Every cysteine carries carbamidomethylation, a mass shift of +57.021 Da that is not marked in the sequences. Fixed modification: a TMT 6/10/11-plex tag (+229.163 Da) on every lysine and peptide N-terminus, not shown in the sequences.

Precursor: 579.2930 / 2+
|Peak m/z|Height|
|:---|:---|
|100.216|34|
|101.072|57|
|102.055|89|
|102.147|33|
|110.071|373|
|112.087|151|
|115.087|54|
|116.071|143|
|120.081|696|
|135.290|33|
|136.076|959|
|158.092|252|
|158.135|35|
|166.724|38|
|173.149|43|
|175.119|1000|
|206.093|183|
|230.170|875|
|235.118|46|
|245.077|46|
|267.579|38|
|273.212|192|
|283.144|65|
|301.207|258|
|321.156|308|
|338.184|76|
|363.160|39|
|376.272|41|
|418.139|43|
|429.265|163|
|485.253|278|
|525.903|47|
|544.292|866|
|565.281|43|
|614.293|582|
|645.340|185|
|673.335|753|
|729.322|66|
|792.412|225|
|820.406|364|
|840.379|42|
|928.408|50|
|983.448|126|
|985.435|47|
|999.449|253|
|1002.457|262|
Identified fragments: {"Imm-Q": 101.072, "Imm-E": 102.055, "Imm-R-NH3": 112.087, "Imm-F": 120.081, "Imm-Y": 136.076, "y(1)-NH3": 158.092, "y(1)": 175.119, "cleaved tag": 230.170, "internal-DE": 245.077, "a(1)": 273.212, "b(1)": 301.207, "y(2)-NH3": 321.156, "y(2)": 338.184, "b(2)": 429.265, "y(3)": 485.253, "b(3)": 544.292, "y(4)": 614.293, "a(4)": 645.340, "b(4)": 673.335, "y(5)": 729.322, "a(5)": 792.412, "b(5)": 820.406}
Candidates, best first: {"AQDEFYR": "99%"}
PTMs: only the fixed ones | Formula: C49[13C]4H77N12[15N]O16 | Calculated mass: 1156.5716 Da | Organism: Homo sapiens | Neutral mass: 1156.571 Da | Specificity: one end was not made by the enzyme | Order not fixed by the main ion series: none

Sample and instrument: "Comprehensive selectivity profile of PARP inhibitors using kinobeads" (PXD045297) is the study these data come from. The sample under study is from Homo sapiens. Experimental condition: material: lysate mix of HEK293, K-562, HepG2 cells and placenta; method: kinobeads pull-down, TMT labelled. Protease used: trypsin.